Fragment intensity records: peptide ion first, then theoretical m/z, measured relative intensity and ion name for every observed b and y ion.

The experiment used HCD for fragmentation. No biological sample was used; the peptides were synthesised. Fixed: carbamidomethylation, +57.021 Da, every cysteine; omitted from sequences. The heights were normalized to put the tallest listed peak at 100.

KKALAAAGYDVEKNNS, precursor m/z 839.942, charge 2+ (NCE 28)
220.093 8 y(2)
257.197 37 b(2)
328.234 22 b(3)
334.136 17 y(3)
441.318 31 b(4)
462.231 44 y(4)
495.274 6 b(10)++
512.355 39 b(5)
583.393 46 b(6)
591.273 26 y(5)
609.330 11 b(12)++
654.430 48 b(7)
673.377 41 b(13)++
690.342 25 y(6)
711.451 10 b(8)
730.399 65 b(14)++
775.894 33 y(15)++
787.420 100 b(15)++
805.369 13 y(7)
874.515 23 b(9)
968.432 6 y(8)
989.541 36 b(10)
1025.453 34 y(9)
1088.610 35 b(11)
1096.491 31 y(10)
1167.528 33 y(11)
1217.652 54 b(12)
1238.565 29 y(12)
1345.747 23 b(13)
1351.649 12 y(13)
1422.686 31 y(14)

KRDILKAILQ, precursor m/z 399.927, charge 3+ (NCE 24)
147.076 52 y(1)
200.619 10 b(3)++
257.161 2 b(4)++
260.160 7 y(2)
313.703 3 b(5)++
373.245 1 y(3)
377.750 5 b(6)++
413.269 8 b(7)++
469.811 49 b(8)++
513.314 1 b(4)
526.353 100 b(9)++
572.377 5 y(5)
626.398 4 b(5)
685.461 1 y(6)
754.493 3 b(6)
798.545 2 y(7)
825.531 2 b(7)
938.615 1 b(8)

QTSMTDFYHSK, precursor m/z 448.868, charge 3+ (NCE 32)
147.113 44 y(1)
186.106 5 y(3)++
230.114 14 b(2)
234.145 58 y(2)
267.637 8 y(4)++
317.146 11 b(3)
341.171 31 y(5)++
371.204 100 y(3)
398.685 12 y(6)++
449.209 40 y(7)++
534.267 88 y(4)
549.234 13 b(5)
681.336 84 y(5)
796.362 75 y(6)
897.410 84 y(7)
1028.451 7 y(8)

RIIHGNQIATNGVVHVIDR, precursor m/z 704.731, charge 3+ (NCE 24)
175.119 29 y(1)
320.182 19 y(5)++
369.716 18 y(6)++
383.277 10 b(3)
403.230 18 y(3)
410.233 83 b(7)++
447.761 11 y(8)++
466.775 81 b(8)++
502.293 100 b(9)++
502.298 100 y(4)
504.783 14 y(9)++
552.817 24 b(10)++
555.307 16 y(10)++
609.839 25 b(11)++
638.349 65 b(12)++
639.357 58 y(5)
687.884 63 b(13)++
737.418 29 b(14)++
738.426 65 y(6)
805.947 21 b(15)++
819.458 11 b(7)
865.458 17 y(16)++
894.516 31 y(8)
932.542 10 b(8)
969.537 15 b(18)++
1003.580 16 b(9)
1008.559 31 y(9)
1109.606 44 y(10)
1180.643 42 y(11)

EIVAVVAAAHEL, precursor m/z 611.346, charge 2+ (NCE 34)
132.102 2 y(1)
243.134 100 b(2)
261.145 2 y(2)
306.161 1 y(6)++
342.202 38 b(3)
355.695 1 y(7)++
398.203 84 y(3)
405.229 2 y(8)++
413.239 32 b(4)
469.241 27 y(4)
512.308 9 b(5)
540.278 28 y(5)
611.315 52 y(6)
682.413 1 b(7)
710.383 52 y(7)
809.452 25 y(8)
880.489 29 y(9)
961.547 2 b(10)
979.557 19 y(10)

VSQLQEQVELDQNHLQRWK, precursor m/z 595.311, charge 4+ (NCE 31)
147.113 5 y(1)
187.108 12 b(2)
315.166 16 b(3)
333.192 4 y(2)
428.250 16 b(4)
434.251 2 y(6)++
446.574 1 y(10)+++
489.293 6 y(3)
491.272 4 y(7)++
555.302 18 y(8)++
556.309 15 b(5)
612.815 38 y(9)++
617.352 11 y(4)
669.357 64 y(10)++
685.352 10 b(6)
730.436 8 y(5)
733.879 100 y(11)++
760.389 2 y(18)+++
783.413 64 y(12)++
813.410 15 b(7)
847.442 10 y(13)++
867.495 7 y(6)
911.963 12 y(14)++
912.479 15 b(8)
975.993 5 y(15)++
1032.535 5 y(16)++
1109.596 2 y(8)
1224.623 2 y(9)
1337.707 2 y(10)

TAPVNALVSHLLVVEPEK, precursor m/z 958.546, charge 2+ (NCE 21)
147.113 2 y(1)
373.208 28 y(3)
483.256 2 b(5)
502.251 19 y(4)
554.293 6 b(6)
601.319 9 y(5)
667.377 5 b(7)
700.388 6 y(6)
717.422 2 y(13)++
766.446 4 b(8)
774.443 5 y(14)++
813.472 5 y(7)
872.504 100 y(16)++
908.022 3 y(17)++
926.556 3 y(8)
990.537 2 b(10)
1063.615 6 y(9)
1103.621 3 b(11)
1150.647 17 y(10)
1216.705 4 b(12)
1249.715 13 y(11)
1315.773 6 b(13)
1362.799 8 y(12)
1414.842 12 b(14)
1433.836 3 y(13)
1543.884 17 b(15)
1547.879 4 y(14)

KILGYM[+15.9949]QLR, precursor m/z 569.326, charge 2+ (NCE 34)
175.119 22 y(1)
242.186 24 b(2)
288.203 4 y(2)
355.270 14 b(3)
361.699 1 b(6)++
363.684 3 y(5)++
392.195 1 y(6)++
412.292 2 b(4)
416.262 6 y(3)
448.737 10 y(7)++
482.270 2 b(8)++
505.279 1 y(8)++
563.297 9 y(4)
575.355 2 b(5)
726.360 10 y(5)
783.382 62 y(6)
850.449 1 b(7)
896.466 100 y(7)
1009.550 23 y(8)

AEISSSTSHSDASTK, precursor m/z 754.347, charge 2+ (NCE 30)
147.113 11 y(1)
201.087 100 b(2)
248.160 12 y(2)
314.171 12 b(3)
335.193 12 y(3)
406.230 28 y(4)
554.249 15 y(11)++
597.765 71 y(12)++
608.289 24 y(6)
654.307 84 y(13)++
745.348 78 y(7)
832.380 24 y(8)
933.427 25 y(9)
1020.459 49 y(10)
1107.491 47 y(11)
1173.502 14 b(12)
1194.523 86 y(12)
1307.607 19 y(13)

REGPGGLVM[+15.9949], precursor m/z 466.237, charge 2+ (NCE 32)
166.053 100 y(1)
249.127 1 b(5)++
265.122 29 y(2)
277.638 1 b(6)++
286.151 2 b(2)
334.180 3 b(7)++
343.172 2 b(3)
378.206 1 y(3)
383.714 1 b(8)++
497.247 3 b(5)
554.268 22 b(6)
589.301 1 y(6)
646.323 1 y(7)
667.352 73 b(7)
766.421 64 b(8)

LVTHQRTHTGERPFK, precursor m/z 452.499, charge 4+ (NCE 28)
147.113 2 y(1)
213.160 7 b(2)
274.171 1 y(4)++
367.203 1 y(6)++
391.234 1 y(3)
410.223 1 y(10)+++
417.727 1 y(7)++
452.909 6 y(11)+++
486.257 1 y(8)++
498.596 13 y(12)+++
532.278 100 y(13)+++
554.294 4 b(14)+++
565.301 31 y(14)+++
566.305 2 b(10)++
614.831 2 y(10)++
678.860 8 y(11)++
733.399 2 y(6)
747.390 2 y(12)++
834.447 1 y(7)

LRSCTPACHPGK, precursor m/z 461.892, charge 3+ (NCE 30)
147.113 9 y(1)
204.134 18 y(2)
219.627 4 y(4)++
259.131 9 b(4)++
270.192 15 b(2)
301.187 75 y(3)
309.655 9 b(5)++
357.224 5 b(3)
383.687 45 y(7)++
438.246 7 y(4)
517.255 55 b(4)
598.277 29 y(5)
618.303 63 b(5)
669.314 42 y(6)
766.366 100 y(7)
786.393 15 b(7)
946.423 8 b(8)

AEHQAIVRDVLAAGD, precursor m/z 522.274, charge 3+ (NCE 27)
134.045 50 y(1)
191.066 50 y(2)
262.103 11 y(3)
333.140 3 y(4)
338.146 6 b(3)
466.204 3 b(4)
510.765 20 b(9)++
537.242 4 b(5)
560.299 49 b(10)++
616.841 57 b(11)++
650.326 3 b(6)
652.359 100 b(12)++
682.868 5 y(13)++
687.878 32 b(13)++
716.389 21 b(14)++
915.489 2 y(9)
1119.591 3 b(10)